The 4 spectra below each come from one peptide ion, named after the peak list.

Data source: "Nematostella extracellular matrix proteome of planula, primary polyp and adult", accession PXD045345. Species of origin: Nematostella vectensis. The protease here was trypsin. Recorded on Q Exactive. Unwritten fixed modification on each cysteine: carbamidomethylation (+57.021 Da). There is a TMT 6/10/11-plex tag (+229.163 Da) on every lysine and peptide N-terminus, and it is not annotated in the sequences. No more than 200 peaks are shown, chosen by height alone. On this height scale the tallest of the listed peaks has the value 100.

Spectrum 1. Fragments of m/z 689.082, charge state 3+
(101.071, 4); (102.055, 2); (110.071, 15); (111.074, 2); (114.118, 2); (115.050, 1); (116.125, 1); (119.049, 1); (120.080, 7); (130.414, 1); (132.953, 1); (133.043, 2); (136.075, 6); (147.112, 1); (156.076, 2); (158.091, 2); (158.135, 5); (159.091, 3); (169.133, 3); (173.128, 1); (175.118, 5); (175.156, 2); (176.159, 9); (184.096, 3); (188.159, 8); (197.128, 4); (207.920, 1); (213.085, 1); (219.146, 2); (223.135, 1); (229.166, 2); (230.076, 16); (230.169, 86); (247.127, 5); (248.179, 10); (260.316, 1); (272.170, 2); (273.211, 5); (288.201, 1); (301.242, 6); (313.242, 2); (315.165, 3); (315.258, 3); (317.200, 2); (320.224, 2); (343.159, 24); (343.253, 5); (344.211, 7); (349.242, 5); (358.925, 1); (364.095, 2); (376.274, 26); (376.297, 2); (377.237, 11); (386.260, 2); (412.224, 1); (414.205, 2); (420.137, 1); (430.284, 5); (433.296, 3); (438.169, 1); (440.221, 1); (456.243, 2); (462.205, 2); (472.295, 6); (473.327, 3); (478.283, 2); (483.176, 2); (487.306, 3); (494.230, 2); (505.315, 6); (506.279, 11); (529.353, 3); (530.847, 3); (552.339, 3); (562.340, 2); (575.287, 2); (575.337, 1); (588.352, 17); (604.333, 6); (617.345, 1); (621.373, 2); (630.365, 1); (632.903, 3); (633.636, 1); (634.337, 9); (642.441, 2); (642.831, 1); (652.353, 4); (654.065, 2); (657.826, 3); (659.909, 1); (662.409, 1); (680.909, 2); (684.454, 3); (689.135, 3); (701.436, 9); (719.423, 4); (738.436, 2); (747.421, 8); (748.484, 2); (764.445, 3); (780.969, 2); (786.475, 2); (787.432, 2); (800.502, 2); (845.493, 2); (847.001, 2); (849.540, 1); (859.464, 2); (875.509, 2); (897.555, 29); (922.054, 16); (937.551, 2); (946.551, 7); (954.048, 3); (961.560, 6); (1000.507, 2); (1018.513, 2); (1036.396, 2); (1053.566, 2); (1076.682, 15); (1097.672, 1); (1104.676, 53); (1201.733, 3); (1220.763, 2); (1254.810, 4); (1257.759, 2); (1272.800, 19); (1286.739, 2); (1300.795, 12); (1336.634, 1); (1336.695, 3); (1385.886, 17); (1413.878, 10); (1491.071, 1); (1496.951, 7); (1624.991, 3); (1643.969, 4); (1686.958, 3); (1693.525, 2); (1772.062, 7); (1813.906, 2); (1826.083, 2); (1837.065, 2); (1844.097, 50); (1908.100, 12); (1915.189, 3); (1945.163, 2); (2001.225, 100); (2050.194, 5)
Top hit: FEQLKPVIM[Oxidation]EK - 0.99
Labelled peaks:
- 376.274: y1
- 505.315: y2
- 652.353: y3
- 961.560: y6
- 659.909: y7(2+)
- 377.237: b1
- 506.279: b2
- 634.337: b3
- 747.421: b4
- 1104.676: b5
- 1201.733: b6
- 1300.795: b7
- 1413.878: b8
- 487.306: y2-H2O
- 588.352: y3-CH4SO
- 701.436: y4-CH4SO
- 800.502: y5-CH4SO
- 897.555: y6-CH4SO
- 1254.810: y7-CH4SO
- 1624.991: y10-CH4SO
- 349.242: a1
- 478.283: a2
- 719.423: a4
- 1076.682: a5
- 1272.800: a7
- 1385.886: a8
- 101.071: immonium Q
- 102.055: immonium E
- 120.080: immonium F
- 230.169: intact tag

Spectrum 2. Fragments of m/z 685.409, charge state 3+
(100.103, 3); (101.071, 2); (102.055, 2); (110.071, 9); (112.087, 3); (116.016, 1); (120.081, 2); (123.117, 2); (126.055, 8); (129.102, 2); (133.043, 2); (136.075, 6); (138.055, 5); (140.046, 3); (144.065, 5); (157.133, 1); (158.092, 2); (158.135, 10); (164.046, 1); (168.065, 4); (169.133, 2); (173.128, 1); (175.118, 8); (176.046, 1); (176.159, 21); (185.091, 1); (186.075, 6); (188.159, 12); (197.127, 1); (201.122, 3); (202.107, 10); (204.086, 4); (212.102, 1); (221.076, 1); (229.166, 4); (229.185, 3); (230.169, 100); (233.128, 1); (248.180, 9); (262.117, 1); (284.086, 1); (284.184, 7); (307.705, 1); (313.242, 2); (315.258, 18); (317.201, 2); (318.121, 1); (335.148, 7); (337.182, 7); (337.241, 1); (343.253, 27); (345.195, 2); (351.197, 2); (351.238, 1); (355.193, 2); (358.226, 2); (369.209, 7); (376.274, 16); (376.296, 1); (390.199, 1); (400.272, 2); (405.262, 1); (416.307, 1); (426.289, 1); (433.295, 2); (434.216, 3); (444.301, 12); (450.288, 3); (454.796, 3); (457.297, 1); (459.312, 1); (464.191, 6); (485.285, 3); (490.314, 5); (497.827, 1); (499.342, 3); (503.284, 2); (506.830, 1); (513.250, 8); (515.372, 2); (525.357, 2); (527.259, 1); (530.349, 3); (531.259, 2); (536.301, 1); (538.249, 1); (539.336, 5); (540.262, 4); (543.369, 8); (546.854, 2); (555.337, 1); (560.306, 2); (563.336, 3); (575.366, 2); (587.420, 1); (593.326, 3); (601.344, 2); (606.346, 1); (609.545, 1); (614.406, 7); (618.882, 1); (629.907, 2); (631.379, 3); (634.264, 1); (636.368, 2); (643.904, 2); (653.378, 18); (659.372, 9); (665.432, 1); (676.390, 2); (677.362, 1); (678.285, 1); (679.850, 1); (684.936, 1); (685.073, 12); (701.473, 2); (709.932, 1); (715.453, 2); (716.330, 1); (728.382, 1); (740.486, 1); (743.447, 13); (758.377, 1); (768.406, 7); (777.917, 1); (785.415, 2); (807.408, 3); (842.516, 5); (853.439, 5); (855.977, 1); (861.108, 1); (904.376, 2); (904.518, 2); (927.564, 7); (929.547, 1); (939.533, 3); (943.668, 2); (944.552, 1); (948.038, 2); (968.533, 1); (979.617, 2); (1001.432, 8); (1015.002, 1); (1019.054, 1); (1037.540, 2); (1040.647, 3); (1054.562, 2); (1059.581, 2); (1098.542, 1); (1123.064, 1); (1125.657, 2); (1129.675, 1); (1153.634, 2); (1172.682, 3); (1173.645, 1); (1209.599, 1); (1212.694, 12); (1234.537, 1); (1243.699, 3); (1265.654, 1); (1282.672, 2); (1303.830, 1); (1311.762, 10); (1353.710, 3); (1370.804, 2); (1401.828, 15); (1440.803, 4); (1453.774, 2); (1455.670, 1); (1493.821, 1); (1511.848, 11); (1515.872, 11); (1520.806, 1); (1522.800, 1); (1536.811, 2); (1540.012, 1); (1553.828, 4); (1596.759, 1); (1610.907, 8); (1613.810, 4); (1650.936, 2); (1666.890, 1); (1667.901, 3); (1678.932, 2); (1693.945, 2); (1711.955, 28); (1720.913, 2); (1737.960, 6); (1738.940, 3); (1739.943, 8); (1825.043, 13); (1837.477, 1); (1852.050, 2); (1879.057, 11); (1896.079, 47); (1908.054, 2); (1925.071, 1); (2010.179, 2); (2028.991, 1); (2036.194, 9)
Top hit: ITVAEVSKDNYK - 0.99
Labelled peaks:
- 376.274: y1
- 539.336: y2
- 653.378: y3
- 768.406: y4
- 1125.657: y5
- 563.336: y5(2+)
- 1212.694: y6
- 1311.762: y7
- 1440.803: y8
- 1511.848: y9
- 1610.907: y10
- 1711.955: y11
- 343.253: b1
- 444.301: b2
- 543.369: b3
- 614.406: b4
- 743.447: b5
- 842.516: b6
- 929.547: b7
- 643.904: b8(2+)
- 1401.828: b9
- 1515.872: b10
- 1678.932: b11
- 1493.821: y9-H2O
- 1693.945: y11-H2O
- 426.289: b2-H2O
- 525.357: b3-H2O
- 315.258: a1
- 416.307: a2
- 515.372: a3
- 715.453: a5
- 1650.936: a11
- 102.055: immonium E
- 136.075: immonium Y
- 230.169: intact tag

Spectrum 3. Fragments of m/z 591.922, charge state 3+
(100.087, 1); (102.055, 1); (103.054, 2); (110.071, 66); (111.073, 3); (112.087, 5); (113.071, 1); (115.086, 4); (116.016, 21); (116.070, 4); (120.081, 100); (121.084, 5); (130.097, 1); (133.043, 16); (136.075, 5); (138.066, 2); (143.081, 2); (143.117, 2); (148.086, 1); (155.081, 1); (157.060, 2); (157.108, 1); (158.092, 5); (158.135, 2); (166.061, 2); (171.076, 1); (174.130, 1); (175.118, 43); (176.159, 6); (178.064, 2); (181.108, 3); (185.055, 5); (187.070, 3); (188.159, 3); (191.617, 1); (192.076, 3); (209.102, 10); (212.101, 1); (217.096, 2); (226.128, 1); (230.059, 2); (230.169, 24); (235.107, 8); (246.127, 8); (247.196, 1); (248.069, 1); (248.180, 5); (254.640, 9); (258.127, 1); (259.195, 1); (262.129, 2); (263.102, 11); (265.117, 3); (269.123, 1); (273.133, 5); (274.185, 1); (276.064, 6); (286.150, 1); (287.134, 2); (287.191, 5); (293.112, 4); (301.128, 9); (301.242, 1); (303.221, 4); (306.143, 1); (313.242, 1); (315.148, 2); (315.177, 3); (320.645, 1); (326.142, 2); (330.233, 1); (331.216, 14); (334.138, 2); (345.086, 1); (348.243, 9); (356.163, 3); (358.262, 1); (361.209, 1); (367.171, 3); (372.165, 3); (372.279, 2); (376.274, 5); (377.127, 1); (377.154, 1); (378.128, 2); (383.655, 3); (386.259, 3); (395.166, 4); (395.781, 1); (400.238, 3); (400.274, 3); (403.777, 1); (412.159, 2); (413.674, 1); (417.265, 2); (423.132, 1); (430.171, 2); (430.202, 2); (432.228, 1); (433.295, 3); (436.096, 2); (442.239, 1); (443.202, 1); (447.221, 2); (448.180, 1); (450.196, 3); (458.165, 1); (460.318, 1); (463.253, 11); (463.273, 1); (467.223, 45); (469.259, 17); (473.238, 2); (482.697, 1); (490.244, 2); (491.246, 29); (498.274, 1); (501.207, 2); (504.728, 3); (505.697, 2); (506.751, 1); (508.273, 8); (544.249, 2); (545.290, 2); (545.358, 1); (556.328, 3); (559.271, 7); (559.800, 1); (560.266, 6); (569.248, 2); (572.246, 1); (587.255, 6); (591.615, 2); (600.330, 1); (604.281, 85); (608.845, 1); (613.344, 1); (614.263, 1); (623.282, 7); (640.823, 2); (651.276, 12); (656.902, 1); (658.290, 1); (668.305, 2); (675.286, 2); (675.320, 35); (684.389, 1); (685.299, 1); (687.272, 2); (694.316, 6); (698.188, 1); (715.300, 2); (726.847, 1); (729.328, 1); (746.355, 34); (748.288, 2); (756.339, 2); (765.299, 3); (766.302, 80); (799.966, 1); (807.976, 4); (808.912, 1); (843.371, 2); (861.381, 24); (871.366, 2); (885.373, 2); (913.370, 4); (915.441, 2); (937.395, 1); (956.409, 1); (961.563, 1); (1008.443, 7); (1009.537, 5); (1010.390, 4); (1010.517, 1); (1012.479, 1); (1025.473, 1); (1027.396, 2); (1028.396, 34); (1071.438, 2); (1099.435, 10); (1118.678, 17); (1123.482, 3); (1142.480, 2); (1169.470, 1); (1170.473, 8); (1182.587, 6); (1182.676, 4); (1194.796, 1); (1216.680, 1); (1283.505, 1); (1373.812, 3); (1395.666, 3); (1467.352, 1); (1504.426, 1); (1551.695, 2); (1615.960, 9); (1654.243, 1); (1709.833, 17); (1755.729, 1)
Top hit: TCCDFDAAHYER - 0.99
Labelled peaks:
- 175.118: y1
- 467.223: y3
- 604.281: y4
- 675.320: y5
- 746.355: y6
- 861.381: y7
- 1008.443: y8
- 504.728: y8(2+)
- 1123.482: y9
- 1283.505: y10
- 331.216: b1
- 491.246: b2
- 651.276: b3
- 766.302: b4
- 913.370: b5
- 1028.396: b6
- 1099.435: b7
- 1170.473: b8
- 157.108: y1-H2O
- 158.092: y1-NH3
- 286.150: y2-H2O
- 287.134: y2-NH3
- 450.196: y3-NH3
- 587.255: y4-NH3
- 658.290: y5-NH3
- 729.328: y6-NH3
- 843.371: y7-H2O
- 473.238: b2-H2O
- 748.288: b4-H2O
- 1010.390: b6-H2O
- 303.221: a1
- 463.253: a2
- 623.282: a3
- 885.373: a5
- 1071.438: a7
- 1142.480: a8
- 115.086: internal AA-CO
- 143.081: internal AA
- 181.108: internal AH-CO
- 187.070: internal DA
- 209.102: internal AH
- 235.107: internal DF-CO
- 248.069: internal CD-CO
- 263.102: internal DF
- 265.117: internal YE-CO
- 273.133: internal HY-CO
- 276.064: internal CD
- 293.112: internal YE
- 301.128: internal HY
- 334.138: internal FDA
- 372.165: internal AHY
- 378.128: internal DFD
- 395.166: internal DAAH
- 412.159: internal HYE-H2O
- 423.132: internal CDF
- 430.171: internal HYE
- 436.096: internal CCD
- 443.202: internal AAHY
- 501.207: internal AHYE
- 102.055: immonium E
- 110.071: immonium H
- 112.087: immonium R-NH3
- 120.081: immonium F
- 133.043: immonium C(cam)
- 136.075: immonium Y
- 230.169: intact tag
- 111.073: immonium H isotope
- 121.084: immonium F isotope

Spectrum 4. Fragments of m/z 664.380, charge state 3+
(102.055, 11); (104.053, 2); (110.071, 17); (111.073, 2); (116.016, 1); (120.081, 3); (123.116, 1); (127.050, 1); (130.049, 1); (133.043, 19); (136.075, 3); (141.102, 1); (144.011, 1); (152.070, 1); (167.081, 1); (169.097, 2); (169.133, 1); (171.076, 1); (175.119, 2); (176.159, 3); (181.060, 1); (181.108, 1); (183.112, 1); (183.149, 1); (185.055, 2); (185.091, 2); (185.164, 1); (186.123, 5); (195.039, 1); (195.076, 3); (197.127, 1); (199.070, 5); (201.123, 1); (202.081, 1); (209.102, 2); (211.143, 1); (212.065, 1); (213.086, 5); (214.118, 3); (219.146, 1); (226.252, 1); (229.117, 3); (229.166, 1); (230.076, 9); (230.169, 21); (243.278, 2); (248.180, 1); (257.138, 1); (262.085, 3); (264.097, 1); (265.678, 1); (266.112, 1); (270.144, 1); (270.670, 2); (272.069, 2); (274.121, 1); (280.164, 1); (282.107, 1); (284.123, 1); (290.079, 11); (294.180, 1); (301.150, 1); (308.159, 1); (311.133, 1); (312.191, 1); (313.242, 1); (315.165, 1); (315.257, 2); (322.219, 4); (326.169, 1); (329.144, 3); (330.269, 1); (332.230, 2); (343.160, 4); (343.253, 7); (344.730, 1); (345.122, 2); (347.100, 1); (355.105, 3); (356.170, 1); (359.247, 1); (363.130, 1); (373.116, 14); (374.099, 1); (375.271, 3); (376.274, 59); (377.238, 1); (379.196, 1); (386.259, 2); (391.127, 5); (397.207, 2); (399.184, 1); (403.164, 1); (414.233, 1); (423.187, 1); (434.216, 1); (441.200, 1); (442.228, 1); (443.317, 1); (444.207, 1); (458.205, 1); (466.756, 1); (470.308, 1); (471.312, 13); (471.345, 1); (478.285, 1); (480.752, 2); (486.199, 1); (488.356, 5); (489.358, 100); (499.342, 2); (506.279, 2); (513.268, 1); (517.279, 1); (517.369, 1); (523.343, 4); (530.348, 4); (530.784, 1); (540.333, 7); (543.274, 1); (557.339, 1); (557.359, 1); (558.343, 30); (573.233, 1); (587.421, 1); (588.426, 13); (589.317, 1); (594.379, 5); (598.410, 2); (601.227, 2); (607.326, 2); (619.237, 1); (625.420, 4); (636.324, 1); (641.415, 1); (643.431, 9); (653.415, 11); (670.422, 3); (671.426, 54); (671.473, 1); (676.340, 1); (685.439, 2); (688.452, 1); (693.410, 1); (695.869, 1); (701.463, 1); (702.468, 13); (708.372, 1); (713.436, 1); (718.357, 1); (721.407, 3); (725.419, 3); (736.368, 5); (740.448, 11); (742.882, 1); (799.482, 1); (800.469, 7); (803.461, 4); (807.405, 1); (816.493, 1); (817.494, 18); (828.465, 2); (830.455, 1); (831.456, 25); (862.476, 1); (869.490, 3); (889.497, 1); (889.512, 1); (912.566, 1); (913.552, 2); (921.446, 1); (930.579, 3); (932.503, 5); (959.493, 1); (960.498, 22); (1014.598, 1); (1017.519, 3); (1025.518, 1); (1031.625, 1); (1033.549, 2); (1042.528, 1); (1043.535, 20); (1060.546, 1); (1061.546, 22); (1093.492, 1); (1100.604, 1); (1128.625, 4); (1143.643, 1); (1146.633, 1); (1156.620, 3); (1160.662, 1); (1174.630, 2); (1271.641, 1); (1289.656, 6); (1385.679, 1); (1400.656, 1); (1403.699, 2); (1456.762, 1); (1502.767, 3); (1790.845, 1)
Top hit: LQSICETLDNVIK - 0.99
Labelled peaks:
- 376.274: y1
- 489.358: y2
- 588.426: y3
- 702.468: y4
- 817.494: y5
- 930.579: y6
- 1031.625: y7
- 1160.662: y8
- 343.253: b1
- 471.312: b2
- 558.343: b3
- 671.426: b4
- 831.456: b5
- 960.498: b6
- 1061.546: b7
- 1174.630: b8
- 1289.656: b9
- 1403.699: b10
- 1502.767: b11
- 359.247: y1-NH3
- 471.345: y2-H2O
- 685.439: y4-NH3
- 799.482: y5-H2O
- 800.469: y5-NH3
- 912.566: y6-H2O
- 913.552: y6-NH3
- 1014.598: y7-NH3
- 1143.643: y8-NH3
- 540.333: b3-H2O
- 653.415: b4-H2O
- 1043.535: b7-H2O
- 1156.620: b8-H2O
- 1271.641: b9-H2O
- 1385.679: b10-H2O
- 315.257: a1
- 443.317: a2
- 530.348: a3
- 643.431: a4
- 803.461: a5
- 932.503: a6
- 1033.549: a7
- 1146.633: a8
- 183.112: internal SI-H2O
- 186.123: internal NV-CO
- 201.123: internal SI
- 202.081: internal DN-CO
- 214.118: internal NV
- 229.117: internal LD
- 230.076: internal DN
- 262.085: internal CE-CO
- 272.069: internal CE-H2O
- 274.121: internal IC
- 290.079: internal CE
- 329.144: internal DNV
- 343.160: internal LDN
- 373.116: internal CET-H2O
- 391.127: internal CET
- 403.164: internal ICE
- 442.228: internal LDNV
- 444.207: internal TLDN
- 102.055: immonium E
- 133.043: immonium C(cam)
- 230.169: intact tag